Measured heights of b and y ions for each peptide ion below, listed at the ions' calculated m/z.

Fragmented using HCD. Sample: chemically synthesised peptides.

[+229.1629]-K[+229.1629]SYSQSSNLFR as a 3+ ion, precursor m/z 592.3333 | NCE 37
* [670.864, 100] b8^2
* [175.119, 40] y1
* [613.843, 33] b7^2
* [1188.564, 26] y10
* [938.469, 25] y8
* [526.811, 23] b5^2
* [570.327, 22] b6^2
* [723.378, 22] y6
* [727.406, 22] b9^2
* [800.940, 17] b10^2
* [419.265, 13] b3^2
* [462.781, 12] b4^2
* [851.437, 11] y7
* [1101.532, 11] y9
* [636.346, 10] y5
* [337.734, 9] b2^2
* [294.218, 7] b1^2
* [322.187, 7] y2
* [435.271, 4] y3
* [549.314, 4] y4
* [587.428, 3] b1
* [924.555, 3] b4
* [1340.721, 3] b8
* [674.460, 2] b2
* [837.523, 2] b3
* [1052.614, 2] b5
* [1139.646, 2] b6

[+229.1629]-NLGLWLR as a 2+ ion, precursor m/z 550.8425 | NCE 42
* [175.119, 100] y1
* [627.403, 92] b4
* [514.319, 74] b3
* [344.213, 37] b1
* [813.482, 23] b5
* [644.388, 15] y5
* [457.297, 9] b2
* [757.472, 9] y6
* [288.203, 8] y2
* [474.282, 6] y3
* [587.366, 3] y4

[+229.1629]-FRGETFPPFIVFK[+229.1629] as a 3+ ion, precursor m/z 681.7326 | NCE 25
* [538.839, 100] y7^2
* [711.393, 100] b10^2
* [523.344, 75] y2
* [622.413, 67] y3
* [654.851, 67] b9^2
* [760.927, 67] b11^2
* [532.790, 63] b7^2
* [967.520, 52] b6
* [979.618, 33] y6
* [735.497, 26] y4
* [484.264, 22] b6^2
* [376.276, 21] y1
* [581.316, 19] b8^2
* [834.461, 12] b12^2
* [882.565, 12] y5
* [1076.671, 10] y7
* [1308.694, 9] b9
* [311.710, 4] y3^2
* [360.206, 4] b4^2
* [410.729, 3] b5^2
* [490.313, 3] y6^2
* [612.373, 3] y8^2
* [1421.778, 3] b10
* [368.252, 2] y4^2
* [820.451, 2] b5
* [262.176, 1] y2^2
* [267.173, 1] b2^2
* [1324.787, 1] y9

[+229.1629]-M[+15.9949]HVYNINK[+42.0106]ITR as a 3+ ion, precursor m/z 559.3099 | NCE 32
* [514.265, 100] b2
* [673.399, 86] y5
* [900.526, 67] y7
* [445.723, 62] b5^2
* [1063.589, 52] y8
* [307.170, 48] b3^2
* [257.636, 42] b2^2
* [786.483, 35] y6
* [613.333, 32] b3
* [388.702, 28] b4^2
* [175.119, 15] y1
* [389.251, 15] y3
* [532.298, 13] y8^2
* [276.167, 12] y2
* [644.339, 7] b8^2
* [502.265, 6] b6^2
* [776.396, 6] b4
* [890.439, 6] b5
* [377.206, 5] b1

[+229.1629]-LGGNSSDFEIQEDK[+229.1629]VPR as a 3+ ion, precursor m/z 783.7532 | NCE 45
* [860.431, 100] b7
* [272.172, 45] y2
* [571.340, 37] b4
* [728.498, 31] y4
* [175.119, 30] y1
* [343.254, 29] b1
* [364.753, 28] y4^2
* [1136.542, 23] b9
* [400.276, 17] b2
* [658.372, 14] b5
* [1007.500, 14] b8
* [1100.626, 12] y7
* [457.297, 11] b3
* [371.240, 10] y3
* [745.404, 10] b6
* [843.525, 10] y5
* [972.568, 9] y6
* [1213.710, 9] y8
* [422.266, 5] y5^2
* [607.359, 4] y8^2
* [1342.753, 4] y9
* [550.817, 3] y7^2
* [1249.626, 3] b10
* [1489.821, 3] y10
* [1039.544, 2] b15^2
* [1604.848, 2] y11
* [1621.754, 2] b13
* [486.787, 1] y6^2

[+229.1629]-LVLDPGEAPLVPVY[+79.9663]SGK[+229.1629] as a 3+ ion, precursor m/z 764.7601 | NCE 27
* [480.244, 100] y6^2
* [959.480, 48] y6
* [1024.588, 28] b8
* [1333.793, 18] b11
* [670.434, 13] b4
* [634.846, 10] y9^2
* [529.778, 9] y7^2
* [953.551, 7] b7
* [763.359, 5] y4
* [1234.724, 5] b10
* [376.276, 2] y1
* [433.297, 2] y2
* [520.329, 2] y3
* [824.508, 2] b6
* [1058.548, 2] y7
* [431.717, 1] y5^2
* [555.407, 1] b3
* [1268.685, 1] y9

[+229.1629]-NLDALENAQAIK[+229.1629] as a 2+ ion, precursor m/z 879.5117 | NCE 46
* [572.324, 100] b3
* [344.213, 57] b1
* [643.361, 40] b4
* [376.276, 34] y1
* [756.445, 17] b5
* [457.297, 16] b2
* [489.360, 12] y2
* [885.488, 12] b6
* [560.397, 10] y3
* [999.531, 8] b7
* [688.456, 3] y4
* [1070.568, 3] b8
* [759.493, 2] y5
* [873.536, 1] y6
* [1198.627, 1] b9

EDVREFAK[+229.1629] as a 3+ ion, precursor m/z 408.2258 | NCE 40
* [376.276, 100] y1
* [447.313, 66] y2
* [489.800, 8] y6^2
* [594.381, 8] y3
* [440.266, 6] y5^2
* [500.246, 5] b4
* [723.424, 5] y4
* [547.314, 3] y7^2
* [245.077, 2] b2
* [629.289, 2] b5

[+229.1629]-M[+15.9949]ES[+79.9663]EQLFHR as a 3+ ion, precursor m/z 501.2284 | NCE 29
* [459.246, 100] y3
* [572.330, 55] y4
* [312.178, 31] y2
* [175.119, 26] y1
* [286.669, 16] y4^2
* [230.127, 15] y3^2
* [700.389, 10] y5
* [506.248, 8] b2
* [350.698, 7] y5^2
* [156.593, 6] y2^2
* [377.206, 6] b1
* [930.348, 5] b5
* [802.289, 2] b4
* [415.219, 1] y6^2

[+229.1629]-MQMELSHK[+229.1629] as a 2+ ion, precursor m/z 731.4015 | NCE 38
* [376.276, 100] y1
* [749.352, 86] b4
* [489.269, 67] b2
* [513.335, 66] y2
* [600.367, 60] y3
* [361.211, 57] b1
* [862.436, 34] b5
* [620.310, 33] b3
* [713.451, 31] y4
* [949.468, 30] b6
* [842.493, 18] y5
* [973.534, 14] y6
* [1086.527, 12] b7
* [487.271, 11] y6^2
* [1101.592, 11] y7

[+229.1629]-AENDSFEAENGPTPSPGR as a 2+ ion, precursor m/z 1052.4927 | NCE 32
* [659.320, 100] b4
* [513.278, 35] y5
* [1445.666, 32] y14
* [882.443, 29] y9
* [1082.522, 29] y11
* [301.207, 28] b1
* [430.250, 28] b2
* [1022.463, 24] b7
* [768.400, 23] y8
* [1222.542, 20] b9
* [329.193, 18] y3
* [1336.585, 16] b10
* [1093.500, 15] b8
* [544.293, 14] b3
* [746.352, 14] b5
* [893.420, 13] b6
* [1011.485, 12] y10
* [1211.565, 10] y12
* [711.378, 9] y7
* [175.119, 8] y1

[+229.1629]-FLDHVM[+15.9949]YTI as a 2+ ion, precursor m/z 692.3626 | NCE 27
* [494.760, 100] b6^2
* [576.292, 59] b7^2
* [626.815, 45] b8^2
* [841.477, 21] b5
* [421.242, 18] b5^2
* [742.409, 18] b4
* [371.708, 14] b4^2
* [605.350, 12] b3
* [543.248, 7] y4
* [233.150, 4] y2
* [396.213, 4] y3
* [988.512, 4] b6
* [490.323, 2] b2
* [642.317, 2] y5
* [779.376, 2] y6
* [377.239, 1] b1